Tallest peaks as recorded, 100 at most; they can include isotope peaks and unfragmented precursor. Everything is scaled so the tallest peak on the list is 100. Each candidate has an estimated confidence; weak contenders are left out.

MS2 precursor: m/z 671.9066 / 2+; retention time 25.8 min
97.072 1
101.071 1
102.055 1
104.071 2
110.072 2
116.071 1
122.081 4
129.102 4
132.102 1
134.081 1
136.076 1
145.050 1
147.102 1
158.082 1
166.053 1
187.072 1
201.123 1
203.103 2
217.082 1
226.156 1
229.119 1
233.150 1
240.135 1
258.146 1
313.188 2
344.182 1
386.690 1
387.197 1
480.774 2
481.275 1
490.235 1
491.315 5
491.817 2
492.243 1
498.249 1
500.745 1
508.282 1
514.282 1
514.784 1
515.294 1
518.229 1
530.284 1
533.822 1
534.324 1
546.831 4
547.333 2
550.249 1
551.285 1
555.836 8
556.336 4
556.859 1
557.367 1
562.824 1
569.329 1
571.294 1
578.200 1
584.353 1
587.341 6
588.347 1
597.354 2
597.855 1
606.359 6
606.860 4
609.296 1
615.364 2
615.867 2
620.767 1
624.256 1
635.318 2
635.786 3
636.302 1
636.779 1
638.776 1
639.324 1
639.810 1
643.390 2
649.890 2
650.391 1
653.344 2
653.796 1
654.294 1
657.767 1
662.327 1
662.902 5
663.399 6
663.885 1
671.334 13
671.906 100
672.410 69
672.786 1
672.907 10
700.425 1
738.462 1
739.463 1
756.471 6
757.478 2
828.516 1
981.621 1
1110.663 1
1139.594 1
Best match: TERKKLPKETL (very high, 99%)
PTMs: none | Calculated monoisotopic mass: 1341.7980 Da | Precursor mass error: +0.5 ppm | Intensity explained: 79% | Backbone bonds with an ion: 8 of 10 | Protein: Coatomer subunit alpha (COPA, P53621) | Residues: 1068-1078 | Species: Homo sapiens | Measured neutral mass: 1341.799 Da
Labelled peaks: y1+ = 132.102; y2+ = 233.150; y5+ = 587.341; y6+ = 700.425; y7+ = 828.516; y9++ = 556.859; b3+ = 387.197; b4+ = 515.294; b5+ = 643.390; b6+ = 756.471; b8+ = 981.621; b8++ = 491.315; b9+ = 1110.663; b9++ = 555.836; b10++ = 606.359; y3-H2O+ = 344.182; y5-H2O+ = 569.329; b6-H2O+ = 738.462; b9-H2O++ = 546.831; b10-H2O++ = 597.354; a2+ = 203.103; parent-H2O++ = 662.902; parent-NH3++ = 663.399; parent++ = 671.906; PK internal = 226.156; KE-H2O internal = 240.135; KE internal = 258.146; immonium E = 102.055; b8++ M+1 = 491.817; b9-H2O++ M+1 = 547.333; b9++ M+1 = 556.336; y5+ M+1 = 588.347; b10-H2O++ M+1 = 597.855; b10++ M+1 = 606.860; parent++ M+1 = 672.410; parent++ M+2 = 672.907; b6-H2O+ M+1 = 739.463; b6+ M+1 = 757.478

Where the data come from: Sample origin: Homo sapiens. Conditions of this sample: strain: HMy2.C1R transfected with HLA-B*40:02; material: B lymphoblastoid cells; extract: HLA class I-bound peptides (W6/32 immunoaffinity, acid elution). There was no protease digestion in this experiment. Acquisition details: instrument Q Exactive, fragmentation HCD.